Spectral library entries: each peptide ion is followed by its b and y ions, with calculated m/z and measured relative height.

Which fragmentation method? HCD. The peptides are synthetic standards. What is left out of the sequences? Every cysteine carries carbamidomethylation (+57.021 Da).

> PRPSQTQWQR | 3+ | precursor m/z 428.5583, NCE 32
```text
175.119 / 290 <y1>
219.627 / 37 <b4²⁺>
245.132 / 16 <y3²⁺>
254.161 / 530 <b2>
283.656 / 120 <b5²⁺>
303.178 / 294 <y2>
309.161 / 6 <y4²⁺>
334.180 / 85 <b6²⁺>
351.214 / 12 <b3>
359.685 / 4 <y5²⁺>
398.209 / 17 <b7²⁺>
438.246 / 186 <b4>
489.257 / 999 <y3>
515.757 / 7 <y8²⁺>
555.278 / 14 <b9²⁺>
566.305 / 374 <b5>
593.807 / 39 <y9²⁺>
617.315 / 372 <y4>
667.352 / 106 <b6>
718.363 / 247 <y5>
795.411 / 55 <b7>
846.422 / 11 <y6>
933.454 / 22 <y7>
981.490 / 3 <b8>
```

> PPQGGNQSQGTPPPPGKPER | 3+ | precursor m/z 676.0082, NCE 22
```text
390.722 / 19 <y7²⁺>
401.214 / 14 <y3>
439.248 / 26 <y8²⁺>
487.775 / 999 <y9²⁺>
538.298 / 14 <y10²⁺>
679.316 / 21 <b7>
766.348 / 17 <b8>
780.436 / 40 <y7>
877.489 / 91 <y8>
894.406 / 28 <b9>
951.428 / 25 <b10>
974.542 / 208 <y9>
1052.476 / 307 <b11>
```

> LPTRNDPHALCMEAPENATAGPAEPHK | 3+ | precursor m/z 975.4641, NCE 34
```text
147.113 / 19 <y1>
284.172 / 62 <y2>
381.224 / 311 <y3>
466.241 / 192 <b8²⁺>
501.759 / 222 <b9²⁺>
558.301 / 128 <b10²⁺>
638.317 / 147 <b11²⁺>
659.823 / 23 <y13²⁺>
678.357 / 90 <y6>
697.363 / 999 <b6>
703.837 / 42 <b12²⁺>
735.378 / 189 <y7>
759.863 / 28 <y15²⁺>
768.358 / 179 <b13²⁺>
794.416 / 40 <b7>
803.877 / 113 <b14²⁺>
806.416 / 85 <y8>
907.463 / 93 <y9>
931.474 / 62 <b8>
978.500 / 41 <y10>
1002.512 / 69 <b9>
1009.465 / 23 <b18²⁺>
1059.988 / 25 <b19²⁺>
1092.543 / 60 <y11>
1115.596 / 64 <b10>
1221.586 / 32 <y12>
1318.639 / 263 <y13>
1389.676 / 65 <y14>
1518.718 / 28 <y15>
1535.709 / 61 <b13>
1606.746 / 30 <b14>
```

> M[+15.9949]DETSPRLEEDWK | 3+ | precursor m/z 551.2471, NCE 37
```text
147.113 / 417 <y1>
263.070 / 141 <b2>
333.192 / 999 <y2>
392.112 / 70 <b3>
448.219 / 30 <y3>
536.775 / 155 <y8²⁺>
577.262 / 38 <y4>
580.291 / 172 <y9²⁺>
630.815 / 238 <y10²⁺>
695.336 / 86 <y11²⁺>
752.849 / 78 <y12²⁺>
```

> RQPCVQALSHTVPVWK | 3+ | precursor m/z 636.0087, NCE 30
```text
147.113 / 800 <y1>
271.629 / 41 <b4²⁺>
285.167 / 194 <b2>
321.163 / 178 <b5²⁺>
333.192 / 798 <y2>
385.192 / 383 <b6²⁺>
420.711 / 431 <b7²⁺>
433.748 / 348 <y7²⁺>
477.264 / 303 <y8²⁺>
520.769 / 57 <b9²⁺>
529.313 / 908 <y4>
533.806 / 67 <y9²⁺>
542.250 / 211 <b4>
589.298 / 304 <b10²⁺>
628.382 / 127 <y5>
639.822 / 781 <b11²⁺>
641.319 / 342 <b5>
689.356 / 972 <b12²⁺>
729.429 / 454 <y6>
737.883 / 287 <b13²⁺>
769.377 / 245 <b6>
787.417 / 999 <b14²⁺>
811.430 / 53 <y14²⁺>
840.414 / 461 <b7>
866.488 / 460 <y7>
880.457 / 234 <b15²⁺>
953.499 / 730 <b8>
953.520 / 730 <y8>
1040.531 / 405 <b9>
1066.604 / 112 <y9>
1137.641 / 97 <y10>
1377.706 / 107 <b12>
```

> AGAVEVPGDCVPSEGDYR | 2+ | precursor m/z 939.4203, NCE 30
```text
129.066 / 4 <b2>
175.119 / 10 <y1>
200.103 / 79 <b3>
299.171 / 110 <b4>
338.182 / 185 <y2>
428.214 / 341 <b5>
453.209 / 3 <y3>
510.231 / 39 <y4>
527.282 / 141 <b6>
624.335 / 4 <b7>
639.273 / 5 <y5>
676.283 / 238 <y12²⁺>
725.817 / 63 <y13²⁺>
726.305 / 27 <y6>
823.358 / 235 <y7>
922.427 / 24 <y8>
956.414 / 10 <b10>
1055.483 / 17 <b11>
1082.457 / 87 <y9>
1197.484 / 22 <y10>
1254.505 / 51 <y11>
1351.558 / 999 <y12>
1450.627 / 62 <y13>
1579.669 / 30 <y14>
```